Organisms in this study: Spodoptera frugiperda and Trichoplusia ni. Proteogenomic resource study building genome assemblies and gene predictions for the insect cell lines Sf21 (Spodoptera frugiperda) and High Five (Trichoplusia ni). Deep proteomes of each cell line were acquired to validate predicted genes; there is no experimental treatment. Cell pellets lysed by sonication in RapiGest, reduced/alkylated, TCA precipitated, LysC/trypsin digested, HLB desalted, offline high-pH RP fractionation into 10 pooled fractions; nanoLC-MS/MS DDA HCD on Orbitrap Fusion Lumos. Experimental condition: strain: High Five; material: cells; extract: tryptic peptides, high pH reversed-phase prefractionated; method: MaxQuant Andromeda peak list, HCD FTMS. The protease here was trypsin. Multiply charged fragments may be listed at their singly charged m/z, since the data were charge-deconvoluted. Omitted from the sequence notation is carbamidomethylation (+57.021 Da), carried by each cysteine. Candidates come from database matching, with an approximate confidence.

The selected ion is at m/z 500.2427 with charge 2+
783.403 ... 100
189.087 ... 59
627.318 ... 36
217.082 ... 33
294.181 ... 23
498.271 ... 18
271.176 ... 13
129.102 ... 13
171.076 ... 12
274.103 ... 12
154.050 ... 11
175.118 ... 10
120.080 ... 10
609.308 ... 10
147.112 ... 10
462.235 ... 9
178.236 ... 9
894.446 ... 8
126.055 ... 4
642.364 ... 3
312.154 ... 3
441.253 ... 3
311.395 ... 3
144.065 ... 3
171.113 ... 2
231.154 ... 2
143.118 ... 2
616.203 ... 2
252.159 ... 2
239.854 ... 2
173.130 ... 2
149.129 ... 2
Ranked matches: {"SEGVEGFFK": "99%"}
Modifications: none
Theoretical neutral mass: 998.4709 Da
Precursor mass error: -0.1 ppm
Explained intensity: 75%
Cleavages seen: 7 of 8
Protein: Vacuolar protein sorting-associated protein 13 (LOC113507727, A0A7E5X254)
Residues: 3109-3117
Organism: Trichoplusia ni
Matched peaks:
783.403 ... 100 y7
189.087 ... 59 a2
627.318 ... 36 y5
217.082 ... 33 b2
294.181 ... 23 y2
498.271 ... 18 y4
271.176 ... 13 ?
129.102 ... 13 y1-H2O
171.076 ... 12 ?
274.103 ... 12 b3
154.050 ... 11 ?
175.118 ... 10 ?
120.080 ... 10 immonium F
609.308 ... 10 y5-H2O
147.112 ... 10 y1
462.235 ... 9 ?
178.236 ... 9 ?
894.446 ... 8 ?
126.055 ... 4 ?
642.364 ... 3 ?
312.154 ... 3 ?
441.253 ... 3 y3
311.395 ... 3 ?
144.065 ... 3 ?
171.113 ... 2 ?
231.154 ... 2 ?
143.118 ... 2 ?
616.203 ... 2 ?
252.159 ... 2 ?
239.854 ... 2 ?
173.130 ... 2 ?
149.129 ... 2 ?